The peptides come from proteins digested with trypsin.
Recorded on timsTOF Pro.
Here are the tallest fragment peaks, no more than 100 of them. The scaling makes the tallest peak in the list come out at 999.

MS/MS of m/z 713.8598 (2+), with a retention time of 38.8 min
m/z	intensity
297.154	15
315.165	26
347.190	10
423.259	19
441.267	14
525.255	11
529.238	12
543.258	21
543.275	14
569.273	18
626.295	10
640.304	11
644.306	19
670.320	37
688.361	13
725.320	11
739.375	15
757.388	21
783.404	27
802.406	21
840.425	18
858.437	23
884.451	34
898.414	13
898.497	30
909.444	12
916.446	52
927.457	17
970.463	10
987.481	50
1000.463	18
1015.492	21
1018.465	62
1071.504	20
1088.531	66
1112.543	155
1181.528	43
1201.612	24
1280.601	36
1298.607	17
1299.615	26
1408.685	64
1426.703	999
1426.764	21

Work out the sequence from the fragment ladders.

The precursor is at m/z 713.8598, its charge is 2+, and its neutral mass is 1425.705 Da.

y series read C-terminus first; origin at water plus a proton (19.018):
y(n) 569.273: +550.255 = unidentified residues
y(n) 670.320: +101.047 = T
y(n) 783.404: +113.084 = L/I
y(n) 884.451: +101.047 = T
y(n) 1015.492: +131.041 = M
y(n) 1112.543: +97.051 = P
y(n) 1298.607: +186.064 = possibly W, or A + D, or E + G (order not shown)
Subtract the last y ion from the whole peptide (MH+): 128.11 = K

Take a proton (1.007) as the start and read the b series from the N-terminus:
b(n) 315.165: +314.158 = possibly K + W, or Q + W (order not shown)
b(n) 543.258: +228.093 = possibly D + L/I, or E + V, or M + P, or N + N (order not shown)
b(n) 644.306: +101.048 = T
b(n) 757.388: +113.082 = L/I
b(n) 858.437: +101.049 = T
b(n) 1018.465: +160.028 = C(+57.02)
b(n) 1181.528: +163.063 = Y
b(n) 1280.601: +99.073 = V
The whole peptide (MH+ - H2O) lies 128.10 above the last b ion, matching K

These steps get as far as K<gap 186.064>PMTLTC[Carbamidomethyl]YVK, leaving the gaps open. Leu and Ile weigh the same, so both are written L.

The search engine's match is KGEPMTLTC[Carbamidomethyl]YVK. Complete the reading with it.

Gap 186.064 -> GE (186.064)
The peptide's calculated mass is 1425.700 Da.

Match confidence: confident, 99%
Fragment annotation: 1426.703 precursor, 1112.543 y9, 1018.465 b9, 1181.528 b10, 670.320 y5, 1280.601 b11, 884.451 y7, 783.404 y6, 315.165 b3, 1299.615 y11 isotope, 858.437 b8, 757.388 b7, 543.258 b5, 1015.492 y8, 644.306 b6, 569.273 y4, 1000.463 b9-H2O, 840.425 b8-H2O, 1298.607 y11, 297.154 b3-H2O, 739.375 b7-H2O, 626.295 b6-H2O